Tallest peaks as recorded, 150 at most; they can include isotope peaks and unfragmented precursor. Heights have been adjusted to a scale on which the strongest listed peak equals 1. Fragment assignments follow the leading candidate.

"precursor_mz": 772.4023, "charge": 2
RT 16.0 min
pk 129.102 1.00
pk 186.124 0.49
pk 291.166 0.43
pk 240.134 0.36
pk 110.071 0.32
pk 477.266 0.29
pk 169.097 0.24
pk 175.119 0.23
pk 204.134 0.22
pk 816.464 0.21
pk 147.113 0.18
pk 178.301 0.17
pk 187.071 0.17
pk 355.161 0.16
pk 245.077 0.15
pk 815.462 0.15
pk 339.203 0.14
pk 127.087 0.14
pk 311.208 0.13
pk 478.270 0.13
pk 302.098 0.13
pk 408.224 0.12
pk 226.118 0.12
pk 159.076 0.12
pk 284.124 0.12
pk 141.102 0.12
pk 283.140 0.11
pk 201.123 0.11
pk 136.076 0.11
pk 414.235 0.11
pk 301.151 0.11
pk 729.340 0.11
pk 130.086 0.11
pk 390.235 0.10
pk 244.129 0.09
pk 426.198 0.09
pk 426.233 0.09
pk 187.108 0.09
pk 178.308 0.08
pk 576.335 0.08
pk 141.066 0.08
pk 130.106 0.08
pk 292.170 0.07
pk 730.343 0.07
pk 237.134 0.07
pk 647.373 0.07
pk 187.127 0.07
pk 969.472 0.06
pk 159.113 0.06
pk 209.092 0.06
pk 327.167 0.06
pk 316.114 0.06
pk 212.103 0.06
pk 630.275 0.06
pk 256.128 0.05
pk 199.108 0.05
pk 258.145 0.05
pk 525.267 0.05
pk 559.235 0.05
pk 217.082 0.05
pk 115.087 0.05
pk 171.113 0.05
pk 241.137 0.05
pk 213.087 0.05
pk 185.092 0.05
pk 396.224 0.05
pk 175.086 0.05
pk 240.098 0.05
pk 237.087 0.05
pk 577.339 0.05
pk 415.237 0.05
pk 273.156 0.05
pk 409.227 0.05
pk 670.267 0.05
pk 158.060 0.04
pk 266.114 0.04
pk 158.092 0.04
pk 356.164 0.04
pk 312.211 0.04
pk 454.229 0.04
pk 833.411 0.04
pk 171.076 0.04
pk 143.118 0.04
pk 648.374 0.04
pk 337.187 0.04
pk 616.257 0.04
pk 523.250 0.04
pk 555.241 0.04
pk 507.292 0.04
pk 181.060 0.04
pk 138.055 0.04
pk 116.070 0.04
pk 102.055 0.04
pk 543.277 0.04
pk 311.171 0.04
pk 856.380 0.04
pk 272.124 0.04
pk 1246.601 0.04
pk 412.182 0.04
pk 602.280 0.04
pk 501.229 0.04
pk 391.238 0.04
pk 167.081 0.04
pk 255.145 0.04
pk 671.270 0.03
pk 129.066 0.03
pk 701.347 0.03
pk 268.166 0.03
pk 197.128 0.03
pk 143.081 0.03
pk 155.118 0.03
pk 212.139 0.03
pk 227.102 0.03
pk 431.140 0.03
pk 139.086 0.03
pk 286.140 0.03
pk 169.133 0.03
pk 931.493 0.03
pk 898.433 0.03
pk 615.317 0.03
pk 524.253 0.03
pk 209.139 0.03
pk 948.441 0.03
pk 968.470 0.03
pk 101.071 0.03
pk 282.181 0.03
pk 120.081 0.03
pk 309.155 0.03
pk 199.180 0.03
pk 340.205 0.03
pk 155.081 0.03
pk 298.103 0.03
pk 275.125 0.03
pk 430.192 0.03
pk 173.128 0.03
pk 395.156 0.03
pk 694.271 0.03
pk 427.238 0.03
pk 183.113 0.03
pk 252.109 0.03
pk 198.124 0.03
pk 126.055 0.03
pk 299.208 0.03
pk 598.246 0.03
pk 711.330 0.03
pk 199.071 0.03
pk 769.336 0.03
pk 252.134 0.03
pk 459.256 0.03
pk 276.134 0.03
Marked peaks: 147.11: y1 +K | 204.13: y2 +G | 291.17: y3 +S | 390.24: y4 +V | 477.27: y5 +S | 576.34: y6 +V | 647.37: y7 +A | 815.46: y9 +PA | 171.11: b2 +IG | 299.21: b3 +K | 414.24: b4 +D | 543.28: b5 +E | 729.34: b7 +AD | 968.47: b10 +PAA | 129.10: y1-H2O | 130.09: y1-NH3 | 186.12: y2-H2O | 187.11: y2-NH3 | 273.16: y3-H2O | 459.26: y5-H2O | 282.18: b3-NH3 | 396.22: b4-H2O | 525.27: b5-H2O | 711.33: b7-H2O | 143.12: a2 | 701.35: a7 | 226.12: internal VSG-H2O | 240.13: internal PAA | 244.13: internal VSG | 258.15: internal AVS | 284.12: internal ADP | 298.10: internal DEA-H2O | 301.15: internal GKD | 316.11: internal DEA | 339.20: internal PAAV | 355.16: internal ADPA | 426.23: internal PAAVS | 430.19: internal GKDE | 431.14: internal DEAD | 102.06: imm E | 130.11: y1-H2O+i | 187.13: y2-H2O+i | 241.14: internal PAA+i | 292.17: y3+i | 340.21: internal PAAV+i | 356.16: internal ADPA+i | 391.24: y4+i | 415.24: b4+i | 427.24: internal PAAVS+i | 478.27: y5+i | 577.34: y6+i | 648.37: y7+i | 730.34: b7+i
Likeliest peptide: IGKDEADPAAVSVSGK, probability 99%
Formula: C65H110N18O25
Monoisotopic mass: 1542.7890 Da
Precursor error: +0.7 ppm
Matched intensity: 51%
Order not fixed by the main ion series: I1-G2, A6-D7, P8-A9

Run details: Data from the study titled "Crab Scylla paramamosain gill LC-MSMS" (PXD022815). Sample source (organism): Scylla paramamosain. Peptides were generated by digestion with trypsin. Mass spectrometer Orbitrap Fusion Lumos, fragmentation HCD.